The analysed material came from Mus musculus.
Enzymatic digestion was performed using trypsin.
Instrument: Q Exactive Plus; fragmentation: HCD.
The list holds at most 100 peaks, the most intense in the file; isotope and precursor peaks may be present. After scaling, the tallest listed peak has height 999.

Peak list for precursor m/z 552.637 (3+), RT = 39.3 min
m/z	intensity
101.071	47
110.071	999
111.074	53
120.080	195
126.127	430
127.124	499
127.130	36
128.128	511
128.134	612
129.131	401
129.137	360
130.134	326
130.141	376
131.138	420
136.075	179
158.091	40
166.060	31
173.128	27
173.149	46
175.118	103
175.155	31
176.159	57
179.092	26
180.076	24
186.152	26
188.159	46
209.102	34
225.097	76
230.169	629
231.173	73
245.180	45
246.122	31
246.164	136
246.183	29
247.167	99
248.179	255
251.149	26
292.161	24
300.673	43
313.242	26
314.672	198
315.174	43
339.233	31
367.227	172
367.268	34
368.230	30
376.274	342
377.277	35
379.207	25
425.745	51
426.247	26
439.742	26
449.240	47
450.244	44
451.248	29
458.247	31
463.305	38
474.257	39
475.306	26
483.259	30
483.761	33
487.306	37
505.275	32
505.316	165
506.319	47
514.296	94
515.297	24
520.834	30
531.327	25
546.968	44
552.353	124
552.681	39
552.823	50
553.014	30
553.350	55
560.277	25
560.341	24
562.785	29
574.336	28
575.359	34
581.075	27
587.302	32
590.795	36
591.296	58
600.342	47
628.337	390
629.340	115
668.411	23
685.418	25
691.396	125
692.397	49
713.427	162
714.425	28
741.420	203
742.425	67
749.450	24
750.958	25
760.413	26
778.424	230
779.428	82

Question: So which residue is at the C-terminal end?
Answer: Residue: lysine (K).

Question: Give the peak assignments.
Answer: imm(H) 110.071 | imm(H) iso1 111.074 | imm(F) 120.080 | reporter ion 126.127 | reporter ion 127.124 | reporter ion 127.130 | reporter ion 128.128 | reporter ion 128.134 | reporter ion 129.131 | reporter ion 129.137 | reporter ion 130.134 | reporter ion 130.141 | reporter ion 131.138 | internal HS 225.097 | cleaved tag 230.169 | cleaved tag iso1 231.173 | internal IH 251.149 | b3^2+ 314.672 | b3^2+ iso1 315.174 | a1 339.233 | b1 367.227 | b1 iso1 368.230 | y1 376.274 | y1 iso1 377.277 | b5^2+ 439.742 | y5-18^2+ 449.240 | y5^2+ 458.247 | b6-18^2+ 474.257 | b6^2+ 483.259 | b6^2+ iso1 483.761 | y2-18 487.306 | y2 505.316 | y2 iso1 506.319 | b2 514.296 | b2 iso1 515.297 | a3 600.342 | b3 628.337 | b3 iso1 629.340 | y3 691.396 | y3 iso1 692.397 | a4 713.427 | a4 iso1 714.425 | b4 741.420 | b4 iso1 742.425 | y4-18 760.413 | y4 778.424 | y4 iso1 779.428

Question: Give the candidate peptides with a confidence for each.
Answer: [TMT6plex]-HFNIHSWEK[TMT6plex]
Chance of being right: 99%
Other candidates: none

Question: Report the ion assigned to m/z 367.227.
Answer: The annotation at m/z 367.227 is b1, which stands for the first residue (H), charge 1+.

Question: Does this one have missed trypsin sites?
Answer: Missed cleavages: none.

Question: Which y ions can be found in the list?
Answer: y1, y2, y3, y4 and y5.

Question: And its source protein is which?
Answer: Transcriptional regulator Kaiso (Zbtb33, Q8BN78), residues 510 to 518.